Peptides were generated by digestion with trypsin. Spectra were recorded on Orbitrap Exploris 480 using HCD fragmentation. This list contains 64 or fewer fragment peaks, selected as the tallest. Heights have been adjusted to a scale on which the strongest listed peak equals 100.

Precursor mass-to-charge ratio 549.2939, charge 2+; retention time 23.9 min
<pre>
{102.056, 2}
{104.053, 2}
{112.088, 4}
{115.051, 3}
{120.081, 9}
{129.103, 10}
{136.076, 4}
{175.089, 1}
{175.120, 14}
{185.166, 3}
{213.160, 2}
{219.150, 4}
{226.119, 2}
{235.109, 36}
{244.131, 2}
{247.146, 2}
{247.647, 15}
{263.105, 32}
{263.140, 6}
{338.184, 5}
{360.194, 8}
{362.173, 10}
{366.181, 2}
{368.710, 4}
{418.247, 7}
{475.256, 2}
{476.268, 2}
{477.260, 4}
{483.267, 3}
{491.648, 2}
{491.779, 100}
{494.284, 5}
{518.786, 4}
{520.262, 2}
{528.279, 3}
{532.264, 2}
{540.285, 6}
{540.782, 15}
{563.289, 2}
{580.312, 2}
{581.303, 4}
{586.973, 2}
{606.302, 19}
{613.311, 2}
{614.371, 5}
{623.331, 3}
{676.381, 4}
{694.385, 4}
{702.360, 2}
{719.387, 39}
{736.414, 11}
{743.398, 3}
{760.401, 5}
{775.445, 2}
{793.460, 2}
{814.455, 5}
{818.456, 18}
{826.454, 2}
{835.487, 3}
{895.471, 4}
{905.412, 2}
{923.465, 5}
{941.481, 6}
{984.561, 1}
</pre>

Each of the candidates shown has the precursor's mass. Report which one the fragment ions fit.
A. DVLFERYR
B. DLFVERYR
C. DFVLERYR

C, i.e. DFVLERYR. b and y ions that find a matching peak: 8 for A, 8 for B and 14 for C.

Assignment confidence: 99%
Matched peaks: y7++ = 491.779, y5-NH3 = 719.387, a2 = 235.109, b2 = 263.105, y4-NH3 = 606.302, y6-NH3 = 818.456, precursor-NH3++ = 540.782, y1 = 175.120, y5 = 736.414, b3 = 362.173, immonium F = 120.081, y5-NH3++ = 360.194, y6++ = 418.247, precursor-H2O++ = 540.285, y2 = 338.184, b6 = 760.401, b7 = 923.465, y3 = 494.284, FV-CO internal = 219.150, a7 = 895.471, y3-NH3 = 477.260, y5++ = 368.710, immonium Y = 136.076, immonium R-NH3 = 112.088, y6 = 835.487, VL-CO internal = 185.166, y4 = 623.331, y7-NH3++ = 483.267, immonium E = 102.056, VL internal = 213.160, b4 = 475.256, FV internal = 247.146